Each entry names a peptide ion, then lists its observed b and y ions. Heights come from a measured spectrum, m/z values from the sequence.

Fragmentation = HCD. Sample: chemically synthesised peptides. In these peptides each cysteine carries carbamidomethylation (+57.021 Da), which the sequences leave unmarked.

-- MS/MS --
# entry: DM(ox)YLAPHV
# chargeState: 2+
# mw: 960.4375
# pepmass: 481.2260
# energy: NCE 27
m/e  RA  Annotation
118.086  17  y1
255.145  425  y2
263.070  812  b2
350.195  8  y6++
352.198  1000  y3
422.687  27  b7++
423.235  444  y4
423.713  42  y7++
426.133  309  b3
536.319  405  y5
539.217  36  b4
610.254  26  b5
699.382  920  y6
707.307  10  b6
846.418  7  y7

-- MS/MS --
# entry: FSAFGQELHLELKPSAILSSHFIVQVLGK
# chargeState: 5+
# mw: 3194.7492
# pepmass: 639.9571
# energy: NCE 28
m/e  RA  Annotation
147.113  169  y1
204.134  344  y2
235.108  733  b2
306.145  151  b3
317.218  250  y3
416.287  72  y4
520.816  89  y9++
544.345  76  y5
565.998  442  y16+++
607.848  104  y11++
608.696  72  y17+++
643.414  321  y6
646.391  108  y18+++
664.390  121  y12++
689.405  44  y19+++
727.100  141  y20+++
756.498  331  y7
765.071  50  b21+++
772.786  281  y21+++
799.422  51  b14++
799.967  131  y15++
810.481  161  y22+++
848.493  949  y16++
853.495  368  y23+++
878.457  58  b16++
896.181  89  y24+++
903.566  265  y8
912.541  138  y17++
915.188  1000  y25+++
964.211  197  y26+++
1090.146  49  y20++
1158.676  39  y21++
1214.689  88  y11
1327.773  63  y12

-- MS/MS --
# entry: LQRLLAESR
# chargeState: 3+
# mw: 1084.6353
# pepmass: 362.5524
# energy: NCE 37
m/e  RA  Annotation
175.119  686  y1
199.629  187  b3++
242.150  69  b2
256.171  28  b4++
262.151  1000  y2
391.194  384  y3
398.251  777  b3
422.754  120  y7++
462.231  919  y4
486.783  282  y8++
511.335  258  b4
575.315  388  y5
624.419  40  b5
688.399  320  y6

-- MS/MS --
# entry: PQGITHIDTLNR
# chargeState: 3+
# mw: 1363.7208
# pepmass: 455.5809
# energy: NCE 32
m/e  RA  Annotation
175.119  134  y1
226.119  203  b2
252.150  3  y4++
283.140  67  b3
289.162  60  y2
309.664  7  y5++
317.669  180  b6++
374.211  13  b7++
396.224  66  b4
402.246  77  y3
431.725  53  b8++
434.735  352  y7++
482.248  16  b9++
485.259  230  y8++
497.272  86  b5
503.294  545  y4
538.790  3  b10++
541.801  22  y9++
570.312  306  y10++
595.812  3  b11++
618.321  1000  y5
634.331  216  b6
634.341  216  y11++
731.405  565  y6
868.464  160  y7
963.489  2  b9
969.511  121  y8
1082.595  14  y9
1139.617  8  y10

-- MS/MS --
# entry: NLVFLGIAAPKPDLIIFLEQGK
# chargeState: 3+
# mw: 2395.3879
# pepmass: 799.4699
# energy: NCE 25
m/e  RA  Annotation
147.113  73  y1
204.134  28  y2
228.134  269  b2
327.203  316  b3
332.193  42  y3
461.235  49  y4
474.271  84  b4
574.320  36  y5
587.355  37  b5
721.388  152  y6
749.437  213  y13++
784.956  164  y14++
820.475  260  y15++
834.472  97  y7
877.017  125  y16++
905.527  652  y17++
962.069  361  y18++
1035.604  1000  y19++
1060.640  26  y9
1085.138  677  y20++
1272.720  80  y11
1336.762  24  b13
1497.868  104  y13
1568.905  22  y14
1639.942  30  y15

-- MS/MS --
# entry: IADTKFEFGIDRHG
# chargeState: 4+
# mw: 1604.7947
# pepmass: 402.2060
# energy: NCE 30
m/e  RA  Annotation
185.128  273  b2
213.098  253  y2
299.159  125  y5++
327.670  258  y6++
369.199  359  y3
401.203  323  b4
401.204  323  y7++
436.223  341  y11+++
465.725  135  y8++
484.226  887  y4
539.259  637  y9++
597.310  444  y5
603.307  398  y10++
653.831  371  y11++
654.332  1000  y6
711.344  142  y12++
801.400  500  y7
930.443  276  y8
1077.511  222  y9

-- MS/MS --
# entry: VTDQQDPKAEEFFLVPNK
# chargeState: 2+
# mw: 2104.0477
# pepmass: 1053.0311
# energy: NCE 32
m/e  RA  Annotation
147.113  48  y1
201.123  43  b2
261.156  137  y2
316.150  16  b3
358.208  1000  y3
444.209  52  b4
457.277  99  y4
570.361  23  y5
572.267  45  b5
621.286  20  b11++
661.361  13  y11++
687.294  124  b6
694.820  61  b12++
709.888  29  y12++
717.429  15  y6
768.354  46  b13++
784.347  9  b7
895.460  11  y15++
912.442  11  b8
983.479  31  b9
993.540  9  y8
1112.522  39  b10
1122.583  12  y9
1193.620  24  y10
1241.564  55  b11
1388.633  64  b12
1418.768  119  y12
1533.795  19  y13
1535.701  58  b13
1648.785  60  b14
1661.853  9  y14
1747.854  92  b15

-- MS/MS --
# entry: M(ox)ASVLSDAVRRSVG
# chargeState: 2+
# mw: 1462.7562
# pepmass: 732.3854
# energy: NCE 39
m/e  RA  Annotation
219.080  310  b2
306.112  84  b3
372.727  1000  y7++
405.180  28  b4
418.241  165  y4
430.241  103  y8++
473.757  57  y9++
530.299  91  y10++
574.342  31  y5
579.833  124  y11++
623.349  138  y12++
645.335  20  b12++
658.868  355  y13++
744.448  162  y7
859.474  24  y8
946.506  132  y9
1059.591  63  y10
1245.691  31  y12

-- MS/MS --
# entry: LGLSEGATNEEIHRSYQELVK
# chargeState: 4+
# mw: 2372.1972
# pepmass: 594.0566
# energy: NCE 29
m/e  RA  Annotation
147.113  493  y1
171.113  679  b2
246.181  126  y2
284.197  185  b3
500.271  75  b5
510.935  82  y12+++
548.950  99  y13+++
557.293  221  b6
580.315  433  y9++
582.632  345  y14+++
606.311  236  y15+++
625.318  664  y16+++
628.330  91  b7
636.857  201  y10++
668.332  520  y17+++
697.343  1000  y18+++
701.378  479  y11++
729.378  310  b8
735.038  314  y19+++
754.045  371  y20+++
754.379  760  b14++
765.899  343  y12++
797.895  165  b15++
822.921  426  y13++
873.444  604  y14++
908.963  175  y15++
937.474  1000  y16++
1001.995  169  y17++
1045.511  336  y18++

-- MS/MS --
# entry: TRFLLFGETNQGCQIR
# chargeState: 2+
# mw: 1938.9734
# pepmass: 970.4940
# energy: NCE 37
m/e  RA  Annotation
175.119  1000  y1
258.156  187  b2
518.309  230  b4
631.393  407  b5
761.372  189  y6
778.461  337  b6
835.482  160  b7
976.463  249  y8
1065.573  167  b9
1162.527  628  y10
1179.616  140  b10
1309.595  704  y11
1422.679  413  y12
1535.763  230  y13
1682.832  318  y14